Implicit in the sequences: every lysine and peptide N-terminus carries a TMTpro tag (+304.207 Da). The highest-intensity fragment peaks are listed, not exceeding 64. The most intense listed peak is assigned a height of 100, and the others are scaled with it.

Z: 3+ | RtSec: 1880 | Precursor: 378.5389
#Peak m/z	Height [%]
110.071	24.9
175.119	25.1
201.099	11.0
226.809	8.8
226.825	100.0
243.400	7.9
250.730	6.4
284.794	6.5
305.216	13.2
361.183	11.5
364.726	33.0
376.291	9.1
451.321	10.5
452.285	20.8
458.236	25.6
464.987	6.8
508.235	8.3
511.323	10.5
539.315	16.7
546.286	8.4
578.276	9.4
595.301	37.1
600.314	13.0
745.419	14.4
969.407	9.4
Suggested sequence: FSHPGER
Estimated confidence: 98%
Elemental formula: C44[13C]7H77N13[15N]2O14 | Calculated mass: 1132.5950 Da | Intensity explained: 41% | Backbone bonds with an ion: 5 of 6 | Neutral mass: 1132.595 Da
Explained peaks: imm H at 110.071; y1 at 175.119; intact tag at 305.216; y3 at 361.183; b1 at 452.285; y4 at 458.236; a2 at 511.323; b2 at 539.315; y5 at 595.301

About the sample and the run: The sample originates from Bdellovibrio bacteriovorus HD100. Sample conditions: strain: HD100 and K-12 MG1655; material: cell pellet; genotype: wild type; medium: Ca/HEPES buffer. Peptides were generated by digestion with trypsin. The spectra were recorded on Orbitrap Fusion Lumos.